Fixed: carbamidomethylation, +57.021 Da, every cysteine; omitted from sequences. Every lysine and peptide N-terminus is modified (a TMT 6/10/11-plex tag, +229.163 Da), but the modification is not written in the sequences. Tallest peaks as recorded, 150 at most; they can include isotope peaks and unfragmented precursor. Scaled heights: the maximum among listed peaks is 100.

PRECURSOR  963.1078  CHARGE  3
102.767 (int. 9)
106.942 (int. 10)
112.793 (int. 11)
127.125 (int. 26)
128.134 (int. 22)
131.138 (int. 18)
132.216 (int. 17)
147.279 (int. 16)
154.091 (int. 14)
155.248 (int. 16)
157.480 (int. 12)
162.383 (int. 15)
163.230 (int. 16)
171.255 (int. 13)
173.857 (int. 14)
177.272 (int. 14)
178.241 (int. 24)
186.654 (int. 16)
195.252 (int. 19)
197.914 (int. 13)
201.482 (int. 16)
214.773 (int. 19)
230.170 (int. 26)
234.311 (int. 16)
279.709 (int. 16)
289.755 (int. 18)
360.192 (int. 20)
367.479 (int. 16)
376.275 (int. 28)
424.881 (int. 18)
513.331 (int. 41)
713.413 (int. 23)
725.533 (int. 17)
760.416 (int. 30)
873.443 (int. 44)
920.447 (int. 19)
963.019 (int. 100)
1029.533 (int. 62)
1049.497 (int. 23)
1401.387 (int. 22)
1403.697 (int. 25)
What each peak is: 376.275 -> y1 +K; 513.331 -> y2 +H; 713.413 -> y4 +AE; 873.443 -> y5 +C; 1029.533 -> y7 +GV; 1403.697 -> y10 +TCL; 760.416 -> b5; 920.447 -> b6 +C; 1049.497 -> b7 +E; 230.170 -> whole tag; 127.125 -> tag reporter; 128.134 -> tag reporter; 131.138 -> tag reporter
Proposed peptide: FQGPTCEM[Oxidation]CQTCLGVCAEHK
Assignment confidence: fairly high
Other possibilities: none in contention
Molecular formula: C113[13C]8H193N31[15N]2O38S5
Monoisotopic mass: 2886.2997 Da
Intensity explained: 42%
Protein: Integrin beta-1 (ITGB1, P53713)
Location: 625-644
Precursor neutral mass: 2886.302 Da
Residues the ladder does not order: F1-T5, M8-Q10, T11-L13, G14-V15, A17-E18

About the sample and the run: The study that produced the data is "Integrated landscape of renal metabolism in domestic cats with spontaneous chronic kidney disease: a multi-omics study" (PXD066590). Taxonomy: Felis catus. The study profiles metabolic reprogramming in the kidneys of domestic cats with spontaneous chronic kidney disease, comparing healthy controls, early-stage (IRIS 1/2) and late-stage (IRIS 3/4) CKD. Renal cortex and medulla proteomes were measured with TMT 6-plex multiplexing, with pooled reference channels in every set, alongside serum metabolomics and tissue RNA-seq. Digest: trypsin. The experiment used Orbitrap Fusion Lumos as its mass spectrometer.